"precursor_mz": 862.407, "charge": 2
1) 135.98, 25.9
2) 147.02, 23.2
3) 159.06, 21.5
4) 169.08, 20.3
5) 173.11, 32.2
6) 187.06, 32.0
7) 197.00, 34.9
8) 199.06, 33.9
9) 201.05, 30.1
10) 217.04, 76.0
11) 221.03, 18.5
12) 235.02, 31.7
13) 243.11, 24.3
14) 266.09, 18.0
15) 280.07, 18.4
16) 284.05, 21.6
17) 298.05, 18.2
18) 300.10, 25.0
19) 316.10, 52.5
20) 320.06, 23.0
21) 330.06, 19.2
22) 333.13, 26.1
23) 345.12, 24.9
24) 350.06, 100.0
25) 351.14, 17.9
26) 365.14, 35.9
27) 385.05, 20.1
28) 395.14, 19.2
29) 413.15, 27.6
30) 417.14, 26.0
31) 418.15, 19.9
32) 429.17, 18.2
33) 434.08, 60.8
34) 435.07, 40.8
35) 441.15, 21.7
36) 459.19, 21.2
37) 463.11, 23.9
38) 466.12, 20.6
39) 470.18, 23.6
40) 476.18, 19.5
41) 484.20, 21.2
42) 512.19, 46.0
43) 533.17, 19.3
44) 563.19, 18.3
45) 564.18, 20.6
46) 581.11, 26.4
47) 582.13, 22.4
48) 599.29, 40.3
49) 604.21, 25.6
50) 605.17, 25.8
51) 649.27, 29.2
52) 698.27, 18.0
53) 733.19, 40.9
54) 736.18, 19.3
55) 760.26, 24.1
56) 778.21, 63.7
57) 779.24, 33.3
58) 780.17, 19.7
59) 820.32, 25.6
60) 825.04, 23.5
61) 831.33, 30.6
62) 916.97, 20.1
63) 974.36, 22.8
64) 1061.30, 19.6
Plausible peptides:
  YGEIWEPVSVESLES, 99%
Modified residues: none
Elemental formula: C78H114N16O28
Calculated monoisotopic mass: 1722.7988 Da
Backbone bonds with an ion: 9 of 14
Species: Trichodesmium erythraeum
Residues the ladder does not order: Y1-G2, P7-V8, E11-L13, E14-S15
Assignments: 235.02 y2; 564.18 y5; 221.03 b2; 350.06 b3; 463.11 b4; 649.27 b5; 778.21 b6; 974.36 b8; 1061.30 b9; 217.04 y2-H2O; 330.06 y3-H2O; 417.14 y4-H2O; 760.26 b6-H2O; 159.06 imm. W; 351.14 b3 isotope; 779.24 b6 isotope

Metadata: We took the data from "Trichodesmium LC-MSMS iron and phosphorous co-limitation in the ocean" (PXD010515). The sample material stems from Trichodesmium erythraeum IMS101. Sample details: strain: IMS101. The peptides come from proteins digested with trypsin. MS instrument: Orbitrap Fusion. Fragment m/z values are accurate only to about 0.5.